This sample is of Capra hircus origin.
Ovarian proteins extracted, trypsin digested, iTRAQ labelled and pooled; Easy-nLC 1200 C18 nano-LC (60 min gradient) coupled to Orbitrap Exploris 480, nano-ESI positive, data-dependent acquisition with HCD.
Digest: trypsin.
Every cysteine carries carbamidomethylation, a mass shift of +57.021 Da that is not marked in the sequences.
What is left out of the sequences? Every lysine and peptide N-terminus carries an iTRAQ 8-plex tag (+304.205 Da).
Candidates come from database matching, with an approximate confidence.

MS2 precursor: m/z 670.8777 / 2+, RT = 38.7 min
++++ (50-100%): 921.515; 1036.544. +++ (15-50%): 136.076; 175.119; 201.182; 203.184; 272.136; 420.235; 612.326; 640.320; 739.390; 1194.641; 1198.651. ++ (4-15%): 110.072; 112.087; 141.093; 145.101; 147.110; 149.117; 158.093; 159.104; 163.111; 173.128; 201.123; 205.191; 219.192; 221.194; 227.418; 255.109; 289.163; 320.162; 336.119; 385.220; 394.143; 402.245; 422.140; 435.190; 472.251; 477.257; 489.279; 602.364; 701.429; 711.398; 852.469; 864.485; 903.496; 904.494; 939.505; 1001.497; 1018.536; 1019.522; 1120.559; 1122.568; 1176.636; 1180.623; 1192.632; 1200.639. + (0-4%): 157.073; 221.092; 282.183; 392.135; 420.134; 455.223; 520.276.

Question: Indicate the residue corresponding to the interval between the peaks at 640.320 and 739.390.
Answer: The residue mass of valine (V) is 99.068, which matches the gap of 99.070.

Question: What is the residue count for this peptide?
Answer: Peptide length = 9 residues.

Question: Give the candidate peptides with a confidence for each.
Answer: DGYVLSLNR
Estimated confidence: 99%
Runners-up: none

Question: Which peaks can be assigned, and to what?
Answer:
- 112.087: imm(R-NH3)
- 136.076: imm(Y)
- 158.093: y1-NH3
- 173.128: internal LS-CO
- 175.119: y1
- 201.123: internal LS
- 221.092: internal GY
- 272.136: y2-NH3
- 289.163: y2
- 320.162: internal GYV
- 385.220: y3-NH3
- 402.245: y3
- 420.235: b1
- 472.251: y4-NH3
- 477.257: b2
- 489.279: y4
- 602.364: y5
- 612.326: a3
- 640.320: b3
- 701.429: y6
- 711.398: a4
- 739.390: b4
- 852.469: b5
- 864.485: y7
- 903.496: y8-H2O
- 904.494: y8-NH3
- 921.515: y8
- 939.505: b6